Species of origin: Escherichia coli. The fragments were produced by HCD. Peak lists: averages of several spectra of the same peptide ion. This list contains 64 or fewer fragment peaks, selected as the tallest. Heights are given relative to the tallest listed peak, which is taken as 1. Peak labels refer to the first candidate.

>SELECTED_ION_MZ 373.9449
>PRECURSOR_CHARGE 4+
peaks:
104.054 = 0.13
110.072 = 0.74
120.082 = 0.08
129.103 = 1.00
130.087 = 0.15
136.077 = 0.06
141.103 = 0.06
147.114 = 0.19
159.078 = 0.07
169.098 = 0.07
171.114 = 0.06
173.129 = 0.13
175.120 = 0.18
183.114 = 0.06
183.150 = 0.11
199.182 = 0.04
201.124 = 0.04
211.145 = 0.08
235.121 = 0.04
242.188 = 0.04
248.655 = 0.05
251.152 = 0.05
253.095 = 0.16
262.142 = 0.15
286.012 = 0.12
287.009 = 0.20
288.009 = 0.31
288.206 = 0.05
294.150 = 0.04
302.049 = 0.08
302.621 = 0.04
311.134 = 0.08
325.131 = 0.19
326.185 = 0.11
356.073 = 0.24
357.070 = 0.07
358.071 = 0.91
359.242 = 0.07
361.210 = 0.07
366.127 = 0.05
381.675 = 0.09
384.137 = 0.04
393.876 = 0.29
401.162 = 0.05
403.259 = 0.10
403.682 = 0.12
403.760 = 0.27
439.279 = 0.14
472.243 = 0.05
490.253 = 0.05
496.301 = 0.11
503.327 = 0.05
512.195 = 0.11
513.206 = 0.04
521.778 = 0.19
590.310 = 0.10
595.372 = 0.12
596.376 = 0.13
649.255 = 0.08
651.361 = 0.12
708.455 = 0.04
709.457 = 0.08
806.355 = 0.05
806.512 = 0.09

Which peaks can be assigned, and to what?
147.11 y1 +K | 262.14 y2 +D | 361.21 y3 +V | 490.25 y4 +E | 253.10 b2 +HD | 384.14 b3 +M | 512.20 b4 +Q | 649.26 b5 +H | 325.13 b5²⁺ | 381.68 b6²⁺ +L | 129.10 y1-H2O | 130.09 y1-NH3 | 472.24 y4-H2O | 366.13 b3-H2O | 104.05 imm M | 110.07 imm H | 513.21 b4 M+1

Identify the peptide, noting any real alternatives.
HDMQHLLKEVDK
Chance of being right: 99%
Runners-up: nothing close

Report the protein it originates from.
UPF0227 protein YcfP (ycfP, P0A8E1), residues 41 to 52.

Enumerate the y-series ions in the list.
y1, y2, y3 and y4.

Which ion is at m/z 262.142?
m/z 262.142 corresponds to y2, i.e. the last 2 residues (DK), charge 1+.